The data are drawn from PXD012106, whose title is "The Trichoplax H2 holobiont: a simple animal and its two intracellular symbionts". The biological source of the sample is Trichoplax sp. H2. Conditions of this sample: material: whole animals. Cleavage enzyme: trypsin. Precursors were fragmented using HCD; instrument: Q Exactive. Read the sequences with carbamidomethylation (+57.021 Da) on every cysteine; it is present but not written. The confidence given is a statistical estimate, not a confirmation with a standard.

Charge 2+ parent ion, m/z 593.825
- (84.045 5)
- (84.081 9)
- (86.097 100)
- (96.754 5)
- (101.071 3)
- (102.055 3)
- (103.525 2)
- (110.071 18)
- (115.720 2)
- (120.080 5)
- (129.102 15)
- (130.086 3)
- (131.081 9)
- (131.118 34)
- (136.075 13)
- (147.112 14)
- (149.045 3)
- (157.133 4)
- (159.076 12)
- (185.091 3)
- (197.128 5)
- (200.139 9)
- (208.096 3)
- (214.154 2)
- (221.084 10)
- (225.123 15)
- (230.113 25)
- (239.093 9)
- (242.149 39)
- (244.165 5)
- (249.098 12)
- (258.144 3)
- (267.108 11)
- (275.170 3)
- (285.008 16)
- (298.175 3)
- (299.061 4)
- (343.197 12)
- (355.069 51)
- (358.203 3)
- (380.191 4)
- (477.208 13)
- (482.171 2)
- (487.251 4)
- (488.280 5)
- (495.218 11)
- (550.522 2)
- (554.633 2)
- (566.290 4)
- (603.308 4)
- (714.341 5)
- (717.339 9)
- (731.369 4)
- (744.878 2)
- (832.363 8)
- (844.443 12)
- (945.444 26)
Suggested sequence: SAALIQDGGVQK
Probability: 99%
PTMs: none | Calculated monoisotopic mass: 1185.6354 Da | Backbone bonds with an ion: 8 of 11
Explained peaks: 84.045 is immonium Q-NH3, 84.081 is immonium K-NH3, 86.097 is immonium L/I, 101.071 is immonium Q, 129.102 is y1-H2O, 130.086 is y1-NH3, 131.081 is a2, 147.112 is y1, 159.076 is b2, 230.113 is b3, 258.144 is y2-NH3, 275.170 is y2, 343.197 is b4, 488.280 is y5, 603.308 is y6, 714.341 is y7-NH3, 731.369 is y7, 844.443 is y8
Looks chimeric with: LQLDTEENPK, charge 2, m/z 593.80; its peaks: 242.149 is b2, 244.165 is y2, 487.251 is y4, 717.339 is y6, 832.363 is y7, 945.444 is y8